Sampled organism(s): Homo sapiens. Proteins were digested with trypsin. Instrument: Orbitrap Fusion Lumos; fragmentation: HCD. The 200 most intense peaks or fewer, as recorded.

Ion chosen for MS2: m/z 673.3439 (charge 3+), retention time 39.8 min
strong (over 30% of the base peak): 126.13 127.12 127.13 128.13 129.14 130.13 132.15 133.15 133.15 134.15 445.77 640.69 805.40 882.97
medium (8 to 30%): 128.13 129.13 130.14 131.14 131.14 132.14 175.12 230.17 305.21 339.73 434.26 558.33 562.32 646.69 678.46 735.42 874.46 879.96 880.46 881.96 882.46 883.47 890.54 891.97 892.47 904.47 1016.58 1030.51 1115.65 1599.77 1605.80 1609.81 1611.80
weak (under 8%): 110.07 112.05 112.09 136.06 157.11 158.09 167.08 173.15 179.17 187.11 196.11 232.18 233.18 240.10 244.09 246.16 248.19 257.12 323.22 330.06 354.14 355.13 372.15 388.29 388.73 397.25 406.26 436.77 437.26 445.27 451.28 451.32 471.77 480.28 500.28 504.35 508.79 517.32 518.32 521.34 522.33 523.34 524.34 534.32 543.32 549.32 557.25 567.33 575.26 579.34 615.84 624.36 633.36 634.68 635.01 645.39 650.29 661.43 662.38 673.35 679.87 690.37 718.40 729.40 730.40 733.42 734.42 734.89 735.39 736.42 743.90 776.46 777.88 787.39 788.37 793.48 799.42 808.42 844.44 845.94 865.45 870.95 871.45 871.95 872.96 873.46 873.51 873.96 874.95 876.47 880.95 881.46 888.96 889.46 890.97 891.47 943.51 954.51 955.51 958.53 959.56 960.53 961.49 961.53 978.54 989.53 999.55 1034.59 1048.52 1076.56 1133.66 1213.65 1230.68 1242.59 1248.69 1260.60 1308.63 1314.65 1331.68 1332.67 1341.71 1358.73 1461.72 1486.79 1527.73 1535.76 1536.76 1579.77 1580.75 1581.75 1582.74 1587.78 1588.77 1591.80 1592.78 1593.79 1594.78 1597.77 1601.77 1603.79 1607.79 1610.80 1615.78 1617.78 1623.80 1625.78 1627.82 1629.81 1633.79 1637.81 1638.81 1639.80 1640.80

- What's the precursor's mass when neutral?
  The neutral mass is 2017.010 Da, from (m/z − 1.00728) × 3.

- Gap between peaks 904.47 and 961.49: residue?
  The residue mass of glycine (G) is 57.02, which matches the gap of 57.02.

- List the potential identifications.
  [TMTpro]-EQQDVGS[Phospho]PDK[TMTpro]AR 99%

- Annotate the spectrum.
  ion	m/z
imm(R-NH3)	112.09
tag reporter	126.13
tag reporter	127.12
tag reporter	127.13
tag reporter	128.13
tag reporter	128.13
tag reporter	129.13
tag reporter	129.14
tag reporter	130.13
tag reporter	130.14
tag reporter	131.14
tag reporter	131.14
tag reporter	132.14
tag reporter	132.15
tag reporter	133.15
tag reporter	133.15
tag reporter	134.15
y1-H2O	157.11
y1-NH3	158.09
y1	175.12
int(QD)	244.09
y2	246.16
int(QQ)	257.12
intact tag	305.21
y3 2+	339.73
int(QQD)	372.15
y4-NH3 2+	388.73
y4 2+	397.25
a1	406.26
b1	434.26
y5-H2O 2+	436.77
y5-NH3 2+	437.26
y5 2+	445.77
y6-H3PO4 2+	480.28
int(K[TMTpro]A)	504.35
y7-H3PO4 2+	508.79
a2	534.32
y8-H3PO4 2+	558.33
b2	562.32
y9-H3PO4 2+	615.84
parent-H3PO4 3+	640.69
int(PDK[TMTpro])	645.39
y3-NH3	661.43
a3	662.38
parent 3+	673.35
y3	678.46
y10-H3PO4 2+	679.87
b3	690.37
y11-H3PO4 2+	743.90
y4-NH3	776.46
b4-H2O	787.39
b4-NH3	788.37
y4	793.48
b4	805.40
y5-NH3	873.51
a5	876.47
y5	890.54
b5	904.47
y6-H3PO4	959.56
b6	961.49
y7-H3PO4	1016.58
b7-H3PO4	1030.51
y8-H3PO4	1115.65
y9-H3PO4	1230.68
b9-H3PO4	1242.59
y10-H3PO4	1358.73
y11-H3PO4	1486.79

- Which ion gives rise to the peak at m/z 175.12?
  m/z 175.12 = y1; the last residue (R), charge 1+.

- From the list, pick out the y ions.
  y1, y2, y3, y4 and y5.